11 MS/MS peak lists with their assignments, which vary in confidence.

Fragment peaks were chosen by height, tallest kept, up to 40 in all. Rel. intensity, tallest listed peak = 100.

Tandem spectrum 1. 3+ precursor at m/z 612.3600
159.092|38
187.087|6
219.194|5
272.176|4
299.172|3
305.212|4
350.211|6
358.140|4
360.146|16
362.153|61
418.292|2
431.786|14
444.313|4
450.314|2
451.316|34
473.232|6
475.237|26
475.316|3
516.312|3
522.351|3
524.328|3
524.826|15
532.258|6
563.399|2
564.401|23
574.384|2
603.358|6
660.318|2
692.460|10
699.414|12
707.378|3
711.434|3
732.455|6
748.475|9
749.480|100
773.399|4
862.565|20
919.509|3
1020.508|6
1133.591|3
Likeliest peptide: unknown
Observed mass: 1834.058 Da

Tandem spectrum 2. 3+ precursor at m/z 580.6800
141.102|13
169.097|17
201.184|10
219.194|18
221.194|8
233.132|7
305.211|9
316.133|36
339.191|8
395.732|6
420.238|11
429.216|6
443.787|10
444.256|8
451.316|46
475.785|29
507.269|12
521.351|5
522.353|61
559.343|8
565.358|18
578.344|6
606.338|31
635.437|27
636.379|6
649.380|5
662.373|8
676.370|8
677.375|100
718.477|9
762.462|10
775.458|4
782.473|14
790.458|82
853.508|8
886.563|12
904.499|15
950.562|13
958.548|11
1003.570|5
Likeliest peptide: (+304.21)-NATALEVVAGGK(+304.21) via the M+2 peak
Probability: 80%
Next best: something unlisted (20%)
Observed mass: 1739.018 Da (M+2 peak)
Marked peaks:
141.102|13 = unassigned
169.097|17 = unassigned
201.184|10 = unassigned
219.194|18 = unassigned
221.194|8 = unassigned
233.132|7 = unassigned
305.211|9 = whole tag
316.133|36 = unassigned
339.191|8 = unassigned
395.732|6 = unassigned
420.238|11 = unassigned
429.216|6 = unassigned
443.787|10 = unassigned
444.256|8 = unassigned
451.316|46 = y1
475.785|29 = unassigned
507.269|12 = unassigned
521.351|5 = unassigned
522.353|61 = unassigned
559.343|8 = unassigned
565.358|18 = y3
578.344|6 = unassigned
606.338|31 = unassigned
635.437|27 = unassigned
636.379|6 = unassigned
649.380|5 = unassigned
662.373|8 = b4
676.370|8 = unassigned
677.375|100 = unassigned
718.477|9 = unassigned
762.462|10 = unassigned
775.458|4 = b5
782.473|14 = unassigned
790.458|82 = unassigned
853.508|8 = unassigned
886.563|12 = unassigned
904.499|15 = b6
950.562|13 = unassigned
958.548|11 = unassigned
1003.570|5 = b7

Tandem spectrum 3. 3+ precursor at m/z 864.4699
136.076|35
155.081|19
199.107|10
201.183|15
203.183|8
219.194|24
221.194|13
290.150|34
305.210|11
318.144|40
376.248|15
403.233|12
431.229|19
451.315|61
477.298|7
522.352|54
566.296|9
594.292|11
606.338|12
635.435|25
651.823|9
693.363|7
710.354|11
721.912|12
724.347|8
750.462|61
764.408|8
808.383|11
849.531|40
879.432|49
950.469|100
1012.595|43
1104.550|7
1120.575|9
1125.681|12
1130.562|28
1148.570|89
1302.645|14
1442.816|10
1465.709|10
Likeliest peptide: (+304.21)-ATEGTDAPTPGYLYVDLAK(+304.21) via the M+1 peak
Probability: 99%
Intensity explained: 83%
From protein: ENTH domain-containing protein (PHATRDRAFT_bd1316, B7S413)
Observed mass: 2590.388 Da (M+1 peak)
Marked peaks:
136.076|35 = imm(Y)
155.081|19 = internal-PG
199.107|10 = internal-PT
201.183|15 = unassigned
203.183|8 = unassigned
219.194|24 = unassigned
221.194|13 = unassigned
290.150|34 = unassigned
305.210|11 = whole tag
318.144|40 = internal-PGY
376.248|15 = b1
403.233|12 = unassigned
431.229|19 = internal-PGYL
451.315|61 = y1
477.298|7 = b2
522.352|54 = y2
566.296|9 = unassigned
594.292|11 = internal-PGYLY
606.338|12 = b3
635.435|25 = y3
651.823|9 = unassigned
693.363|7 = internal-PGYLYV
710.354|11 = unassigned
721.912|12 = y10 2+
724.347|8 = unassigned
750.462|61 = y4
764.408|8 = b5
808.383|11 = unassigned
849.531|40 = y5
879.432|49 = b6
950.469|100 = b7
1012.595|43 = y6
1104.550|7 = unassigned
1120.575|9 = a9
1125.681|12 = y7
1130.562|28 = b9-H2O
1148.570|89 = b9
1302.645|14 = b11
1442.816|10 = y10
1465.709|10 = b12

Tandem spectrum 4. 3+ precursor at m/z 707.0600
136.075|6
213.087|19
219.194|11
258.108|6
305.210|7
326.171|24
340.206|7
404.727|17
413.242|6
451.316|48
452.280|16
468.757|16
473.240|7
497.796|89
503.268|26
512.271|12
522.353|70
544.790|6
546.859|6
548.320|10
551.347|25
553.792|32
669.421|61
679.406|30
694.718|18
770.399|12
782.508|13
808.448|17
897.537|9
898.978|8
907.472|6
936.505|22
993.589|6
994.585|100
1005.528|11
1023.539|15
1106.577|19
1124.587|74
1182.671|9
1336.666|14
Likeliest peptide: (+304.21)-FVQEQSTPDLFAK(+304.21) via the M+1 peak
Probability: 99%
Intensity explained: 79%
From protein: DUF2267 domain-containing protein (PTTT1_LOCUS55630, A0A8J9TGE1)
Observed mass: 2118.158 Da (M+1 peak)
Marked peaks:
136.075|6 = unassigned
213.087|19 = internal-PD
219.194|11 = unassigned
258.108|6 = internal-QE
305.210|7 = whole tag
326.171|24 = internal-PDL
340.206|7 = unassigned
404.727|17 = unassigned
413.242|6 = unassigned
451.316|48 = y1
452.280|16 = b1
468.757|16 = unassigned
473.240|7 = internal-PDLF
497.796|89 = y6 2+
503.268|26 = unassigned
512.271|12 = unassigned
522.353|70 = y2
544.790|6 = unassigned
546.859|6 = unassigned
548.320|10 = y7 2+
551.347|25 = b2
553.792|32 = unassigned
669.421|61 = y3
679.406|30 = b3
694.718|18 = unassigned
770.399|12 = unassigned
782.508|13 = y4
808.448|17 = b4
897.537|9 = y5
898.978|8 = unassigned
907.472|6 = unassigned
936.505|22 = b5
993.589|6 = unassigned
994.585|100 = y6
1005.528|11 = b6-H2O
1023.539|15 = b6
1106.577|19 = b7-H2O
1124.587|74 = b7
1182.671|9 = y8
1336.666|14 = b9

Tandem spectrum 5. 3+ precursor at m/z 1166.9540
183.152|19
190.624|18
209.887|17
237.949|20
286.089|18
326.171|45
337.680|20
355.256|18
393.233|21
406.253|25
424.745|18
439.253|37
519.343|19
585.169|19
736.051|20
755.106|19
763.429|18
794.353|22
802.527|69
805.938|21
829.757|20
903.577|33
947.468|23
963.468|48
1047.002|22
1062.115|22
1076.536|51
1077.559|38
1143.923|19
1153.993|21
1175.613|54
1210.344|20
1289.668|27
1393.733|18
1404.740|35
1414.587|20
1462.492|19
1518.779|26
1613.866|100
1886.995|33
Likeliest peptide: (+304.21)-TLGLLTFDLDDTLYPIDLVLNEANAAFAR
Probability: 90%
Mass error: -5.7 ppm
Intensity explained: 45%
From protein: Haloacid dehalogenase-like hydrolase (PHATRDRAFT_47922, B7G5D1)
Observed mass: 3497.840 Da
Marked peaks:
183.152|19 = unassigned
190.624|18 = unassigned
209.887|17 = unassigned
237.949|20 = unassigned
286.089|18 = unassigned
326.171|45 = internal-PID
337.680|20 = unassigned
355.256|18 = unassigned
393.233|21 = unassigned
406.253|25 = b1
424.745|18 = unassigned
439.253|37 = internal-PIDL
519.343|19 = b2
585.169|19 = unassigned
736.051|20 = unassigned
755.106|19 = unassigned
763.429|18 = unassigned
794.353|22 = unassigned
802.527|69 = b5
805.938|21 = unassigned
829.757|20 = unassigned
903.577|33 = b6
947.468|23 = unassigned
963.468|48 = y9
1047.002|22 = unassigned
1062.115|22 = unassigned
1076.536|51 = y10
1077.559|38 = unassigned
1143.923|19 = unassigned
1153.993|21 = unassigned
1175.613|54 = y11
1210.344|20 = unassigned
1289.668|27 = y23-H2O 2+
1393.733|18 = unassigned
1404.740|35 = unassigned
1414.587|20 = unassigned
1462.492|19 = unassigned
1518.779|26 = unassigned
1613.866|100 = y15
1886.995|33 = unassigned

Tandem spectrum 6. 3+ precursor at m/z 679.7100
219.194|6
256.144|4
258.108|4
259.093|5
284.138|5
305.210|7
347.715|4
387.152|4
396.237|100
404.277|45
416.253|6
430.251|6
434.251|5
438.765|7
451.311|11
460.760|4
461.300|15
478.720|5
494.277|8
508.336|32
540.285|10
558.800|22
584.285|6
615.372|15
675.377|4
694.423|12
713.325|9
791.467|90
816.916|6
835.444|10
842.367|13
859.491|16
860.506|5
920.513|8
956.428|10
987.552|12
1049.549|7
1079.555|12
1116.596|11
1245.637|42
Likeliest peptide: (+304.21)-VGPGPFQEEPWGK(+304.21) via the M+1 peak
Probability: 99%
Intensity explained: 76%
From protein: Nitrate reductase (Q5EZ46)
Observed mass: 2036.108 Da (M+1 peak)
Marked peaks:
219.194|6 = unassigned
256.144|4 = internal-PW-CO
258.108|4 = internal-QE
259.093|5 = internal-EE
284.138|5 = internal-PW
305.210|7 = whole tag
347.715|4 = y3 2+
387.152|4 = internal-QEE
396.237|100 = y4 2+
404.277|45 = b1
416.253|6 = unassigned
430.251|6 = unassigned
434.251|5 = unassigned
438.765|7 = unassigned
451.311|11 = y1
460.760|4 = y5 2+
461.300|15 = b2
478.720|5 = unassigned
494.277|8 = unassigned
508.336|32 = y2
540.285|10 = unassigned
558.800|22 = unassigned
584.285|6 = unassigned
615.372|15 = b4
675.377|4 = unassigned
694.423|12 = y3
713.325|9 = unassigned
791.467|90 = y4
816.916|6 = y12 2+
835.444|10 = unassigned
842.367|13 = unassigned
859.491|16 = b6
860.506|5 = unassigned
920.513|8 = y5
956.428|10 = unassigned
987.552|12 = b7
1049.549|7 = y6
1079.555|12 = unassigned
1116.596|11 = b8
1245.637|42 = b9

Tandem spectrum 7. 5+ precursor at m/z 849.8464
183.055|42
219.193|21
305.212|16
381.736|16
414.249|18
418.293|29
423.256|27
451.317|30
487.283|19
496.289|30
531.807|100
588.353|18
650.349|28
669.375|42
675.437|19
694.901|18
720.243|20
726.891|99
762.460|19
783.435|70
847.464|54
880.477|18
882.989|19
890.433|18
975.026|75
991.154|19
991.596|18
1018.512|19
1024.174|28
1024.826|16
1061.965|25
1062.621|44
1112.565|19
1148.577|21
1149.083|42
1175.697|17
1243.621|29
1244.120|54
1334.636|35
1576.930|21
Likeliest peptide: none found
Observed mass: 4244.196 Da

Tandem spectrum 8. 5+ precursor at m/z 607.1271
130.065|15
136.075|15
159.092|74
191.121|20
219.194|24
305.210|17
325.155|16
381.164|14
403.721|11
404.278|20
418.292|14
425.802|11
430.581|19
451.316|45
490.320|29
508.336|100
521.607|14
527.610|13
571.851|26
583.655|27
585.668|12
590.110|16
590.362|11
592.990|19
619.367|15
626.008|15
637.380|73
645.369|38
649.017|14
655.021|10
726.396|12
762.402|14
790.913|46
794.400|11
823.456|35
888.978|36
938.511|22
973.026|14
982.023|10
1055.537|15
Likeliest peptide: (+304.21)-LK(+304.21)EYM(+31.99)MSGPVVSM(+15.99)VWEGK(+304.21)
Probability: 45%
Next best: (+304.21)-LK(+304.21)EYMM(+31.99)SGPVVSM(+15.99)VWEGK(+304.21) (45%)
The doubt is over which residue is modified.
From protein: Nucleoside diphosphate kinase (PTTT1_LOCUS2227, A0A8J9X2K0)
Observed mass: 3030.599 Da
Marked peaks, assuming the first:
130.065|15 = unassigned
136.075|15 = imm(Y)
159.092|74 = imm(W)
191.121|20 = unassigned
219.194|24 = unassigned
305.210|17 = whole tag
325.155|16 = unassigned
381.164|14 = unassigned
403.721|11 = y4-NH3 2+
404.278|20 = unassigned
418.292|14 = b1
425.802|11 = b2 2+
430.581|19 = unassigned
451.316|45 = y1
490.320|29 = b3 2+
508.336|100 = y2
521.607|14 = unassigned
527.610|13 = unassigned
571.851|26 = b4 2+
583.655|27 = unassigned
585.668|12 = unassigned
590.110|16 = unassigned
590.362|11 = unassigned
592.990|19 = unassigned
619.367|15 = y3-H2O
626.008|15 = unassigned
637.380|73 = y3
645.369|38 = unassigned
649.017|14 = unassigned
655.021|10 = unassigned
726.396|12 = y10 2+
762.402|14 = b7 2+
790.913|46 = b8 2+
794.400|11 = unassigned
823.456|35 = y4
888.978|36 = b10 2+
938.511|22 = b11 2+
973.026|14 = b12-H2O 2+
982.023|10 = b12 2+
1055.537|15 = b13 2+

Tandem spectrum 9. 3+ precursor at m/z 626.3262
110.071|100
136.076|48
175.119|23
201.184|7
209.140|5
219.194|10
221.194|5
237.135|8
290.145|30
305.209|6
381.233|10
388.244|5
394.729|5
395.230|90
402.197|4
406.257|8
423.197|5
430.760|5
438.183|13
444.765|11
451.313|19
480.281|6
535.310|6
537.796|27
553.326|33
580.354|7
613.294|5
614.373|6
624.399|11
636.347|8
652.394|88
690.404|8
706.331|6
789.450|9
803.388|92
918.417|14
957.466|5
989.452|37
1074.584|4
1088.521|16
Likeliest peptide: (+304.21)-TFVHVADPTSIDN(+0.98)R
Probability: 99%
Mass error: -3.5 ppm
Intensity explained: 80%
From protein: Uncharacterized protein (PHATR_46710, B5Y3J4)
Observed mass: 1875.957 Da
Marked peaks:
110.071|100 = imm(H)
136.076|48 = unassigned
175.119|23 = y1
201.184|7 = unassigned
209.140|5 = internal-VH-CO
219.194|10 = unassigned
221.194|5 = unassigned
237.135|8 = internal-VH
290.145|30 = y2
305.209|6 = whole tag
381.233|10 = unassigned
388.244|5 = unassigned
394.729|5 = unassigned
395.230|90 = b4 2+
402.197|4 = y7 2+
406.257|8 = b1
423.197|5 = internal-HVAD
430.760|5 = unassigned
438.183|13 = unassigned
444.765|11 = b5 2+
451.313|19 = unassigned
480.281|6 = b6 2+
535.310|6 = b2-H2O
537.796|27 = b7 2+
553.326|33 = b2
580.354|7 = unassigned
613.294|5 = y11 2+
614.373|6 = unassigned
624.399|11 = a3
636.347|8 = unassigned
652.394|88 = b3
690.404|8 = unassigned
706.331|6 = y6
789.450|9 = b4
803.388|92 = y7
918.417|14 = y8
957.466|5 = unassigned
989.452|37 = y9
1074.584|4 = b7
1088.521|16 = y10

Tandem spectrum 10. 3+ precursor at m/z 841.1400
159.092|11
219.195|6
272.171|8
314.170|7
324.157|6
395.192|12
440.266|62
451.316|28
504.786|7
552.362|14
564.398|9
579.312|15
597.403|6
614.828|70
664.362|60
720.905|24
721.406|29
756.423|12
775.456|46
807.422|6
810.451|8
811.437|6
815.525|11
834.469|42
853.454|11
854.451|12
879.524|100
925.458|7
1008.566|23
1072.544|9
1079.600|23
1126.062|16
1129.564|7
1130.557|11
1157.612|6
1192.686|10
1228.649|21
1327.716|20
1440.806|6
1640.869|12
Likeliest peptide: (+304.21)-WTELPPEAVLAEPAM(+15.99)IK(+304.21) via the M+2 peak
Probability: 95%
Intensity explained: 52%
From protein: Protein arginine N-methyltransferase domain-containing protein (PHATRDRAFT_54710, B7G3R9)
Observed mass: 2520.398 Da (M+2 peak)
Marked peaks:
159.092|11 = imm(W)
219.195|6 = unassigned
272.171|8 = unassigned
314.170|7 = internal-LAE
324.157|6 = internal-PPE
395.192|12 = internal-PPEA
440.266|62 = y5 2+
451.316|28 = y1
504.786|7 = y6 2+
552.362|14 = unassigned
564.398|9 = y2
579.312|15 = unassigned
597.403|6 = unassigned
614.828|70 = unassigned
664.362|60 = unassigned
720.905|24 = unassigned
721.406|29 = unassigned
756.423|12 = unassigned
775.456|46 = unassigned
807.422|6 = unassigned
810.451|8 = unassigned
811.437|6 = unassigned
815.525|11 = y5-CH4SO
834.469|42 = b4
853.454|11 = unassigned
854.451|12 = unassigned
879.524|100 = y5
925.458|7 = unassigned
1008.566|23 = y6
1072.544|9 = unassigned
1079.600|23 = y7
1126.062|16 = unassigned
1129.564|7 = unassigned
1130.557|11 = unassigned
1157.612|6 = b7
1192.686|10 = y8
1228.649|21 = b8
1327.716|20 = b9
1440.806|6 = b10
1640.869|12 = b12

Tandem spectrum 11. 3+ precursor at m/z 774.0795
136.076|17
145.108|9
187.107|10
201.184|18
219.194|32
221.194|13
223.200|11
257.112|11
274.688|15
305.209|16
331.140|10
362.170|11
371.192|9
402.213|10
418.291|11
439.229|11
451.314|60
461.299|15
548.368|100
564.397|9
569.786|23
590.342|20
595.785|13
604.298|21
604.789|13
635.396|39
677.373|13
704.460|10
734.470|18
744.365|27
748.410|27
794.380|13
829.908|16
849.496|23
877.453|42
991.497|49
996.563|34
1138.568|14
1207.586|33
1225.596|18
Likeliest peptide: (+304.21)-GVQ(+0.98)SAENFSVFDVSPK(+304.21)
Probability: 99%
Mass error: -1.8 ppm
Intensity explained: 65%
From protein: Pyrroline-5-carboxylate reductase catalytic N-terminal domain-containing protein (PTTT1_LOCUS34427, A0A8J9X5J1)
Observed mass: 2319.217 Da
Marked peaks:
136.076|17 = unassigned
145.108|9 = unassigned
187.107|10 = internal-SV
201.184|18 = unassigned
219.194|32 = unassigned
221.194|13 = unassigned
223.200|11 = unassigned
257.112|11 = unassigned
274.688|15 = y2 2+
305.209|16 = whole tag
331.140|10 = unassigned
362.170|11 = internal-VFD
371.192|9 = unassigned
402.213|10 = unassigned
418.291|11 = unassigned
439.229|11 = unassigned
451.314|60 = y1
461.299|15 = b2
548.368|100 = y2
564.397|9 = unassigned
569.786|23 = unassigned
590.342|20 = b3
595.785|13 = unassigned
604.298|21 = unassigned
604.789|13 = unassigned
635.396|39 = y3
677.373|13 = b4
704.460|10 = unassigned
734.470|18 = y4
744.365|27 = unassigned
748.410|27 = b5
794.380|13 = unassigned
829.908|16 = unassigned
849.496|23 = y5
877.453|42 = b6
991.497|49 = b7
996.563|34 = y6
1138.568|14 = b8
1207.586|33 = b9-H2O
1225.596|18 = b9

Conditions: Biological source: Phaeodactylum tricornutum. Protease for the digest: trypsin. What were the spectra measured on? LTQ Orbitrap Velos.